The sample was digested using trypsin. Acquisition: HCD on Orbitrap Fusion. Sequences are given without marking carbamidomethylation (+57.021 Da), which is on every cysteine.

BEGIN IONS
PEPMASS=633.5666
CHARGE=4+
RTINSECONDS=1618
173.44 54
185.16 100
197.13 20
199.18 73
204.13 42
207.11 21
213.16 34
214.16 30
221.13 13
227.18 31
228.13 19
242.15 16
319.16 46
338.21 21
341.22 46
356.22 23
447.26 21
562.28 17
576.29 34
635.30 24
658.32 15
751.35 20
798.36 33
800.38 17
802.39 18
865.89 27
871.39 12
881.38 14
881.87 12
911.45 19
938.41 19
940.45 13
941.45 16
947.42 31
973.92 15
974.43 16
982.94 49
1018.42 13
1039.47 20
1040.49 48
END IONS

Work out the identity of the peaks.
204.13 [y(2)], 319.16 [y(3)], 447.26 [y(4)], 562.28 [y(5)], 658.32 [y(11)^2], 751.35 [y(12)^2], 865.89 [y(14)^2], 947.42 [y(15)^2], 982.94 [y(16)^2], 1039.47 [y(17)^2], 213.16 [b(2)], 341.22 [b(3)], 802.39 [y(7)-17], 938.41 [y(15)-18^2], 973.92 [y(16)-18^2], 974.43 [y(16)-17^2], 185.16 [a(2)], 199.18 [int. LI-28], 214.16 [int. QL-28], 227.18 [int. LI], 228.13 [int. VQ], 242.15 [int. QL]

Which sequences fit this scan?
LVQLIAYNDWHETEEKDKN(deam)GK
Conf.: 0.98
Alternative assignments: nothing close

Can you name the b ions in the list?
b2 and b3.

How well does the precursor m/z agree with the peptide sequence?
Referenced to the computed m/z of 633.5658, the error is +1.3 ppm.

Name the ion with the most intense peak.
m/z 185.16 = a(2); the first 2 residues (LV), charge 1+, minus CO.

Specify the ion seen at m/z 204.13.
m/z 204.13, ion y(2), the last 2 residues (GK), charge 1+.